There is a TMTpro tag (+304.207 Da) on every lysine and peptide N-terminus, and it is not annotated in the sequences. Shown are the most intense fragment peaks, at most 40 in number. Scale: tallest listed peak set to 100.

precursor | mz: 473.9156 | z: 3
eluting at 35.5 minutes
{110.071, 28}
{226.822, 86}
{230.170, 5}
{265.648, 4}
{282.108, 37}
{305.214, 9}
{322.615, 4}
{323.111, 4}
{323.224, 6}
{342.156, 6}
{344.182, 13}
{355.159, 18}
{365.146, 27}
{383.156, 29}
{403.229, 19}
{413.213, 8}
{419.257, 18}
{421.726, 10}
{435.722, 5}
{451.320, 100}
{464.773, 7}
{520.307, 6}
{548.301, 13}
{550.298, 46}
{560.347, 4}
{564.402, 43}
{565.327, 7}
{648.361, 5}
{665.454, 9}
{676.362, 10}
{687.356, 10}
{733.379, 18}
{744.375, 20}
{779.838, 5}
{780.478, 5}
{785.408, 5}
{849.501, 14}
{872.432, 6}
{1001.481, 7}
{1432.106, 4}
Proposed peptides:
1. NEQGHFIDR 99%
Molecular formula: C55[13C]7H95N17[15N]2O19
Precursor error: +1.6 ppm
Intensity explained: 35%
Bond coverage: 6 of 8
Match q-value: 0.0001
Organism: Bdellovibrio bacteriovorus
Stretches of unproven order: I7-R9
Identified fragments:
{110.071, 28} Imm-H
{226.822, 86} n/a
{230.170, 5} n/a
{265.648, 4} n/a
{282.108, 37} n/a
{305.214, 9} intact tag
{322.615, 4} n/a
{323.111, 4} n/a
{323.224, 6} n/a
{342.156, 6} GHF internal
{344.182, 13} y5(2+)
{355.159, 18} n/a
{365.146, 27} n/a
{383.156, 29} n/a
{403.229, 19} y3
{413.213, 8} n/a
{419.257, 18} b1
{421.726, 10} n/a
{435.722, 5} b5(2+)
{451.320, 100} n/a
{464.773, 7} n/a
{520.307, 6} a2
{548.301, 13} b2
{550.298, 46} y4
{560.347, 4} n/a
{564.402, 43} n/a
{565.327, 7} n/a
{648.361, 5} a3
{665.454, 9} n/a
{676.362, 10} b3
{687.356, 10} y5
{733.379, 18} b4
{744.375, 20} y6
{779.838, 5} n/a
{780.478, 5} n/a
{785.408, 5} n/a
{849.501, 14} n/a
{872.432, 6} y7
{1001.481, 7} y8
{1432.106, 4} n/a

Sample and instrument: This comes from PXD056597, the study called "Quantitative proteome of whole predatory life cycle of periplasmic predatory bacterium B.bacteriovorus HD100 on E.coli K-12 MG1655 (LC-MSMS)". The sample under study is from Bdellovibrio bacteriovorus HD100. The study measures the proteome of the predatory bacterium Bdellovibrio bacteriovorus HD100 across its whole predatory life cycle on Escherichia coli K-12 MG1655 prey, sampling from 15 min to 7 h after mixing, plus attack-phase predator and prey-only controls. Each biological replicate (five in total) was TMTpro 18-plex labelled with a pooled reference, then fractionated at high pH before LC-MS/MS. Sample conditions: strain: HD100 and K-12 MG1655; material: cell pellet; genotype: wild type; medium: Ca/HEPES buffer. Protease: trypsin. Mass spectrometer used: Orbitrap Fusion Lumos.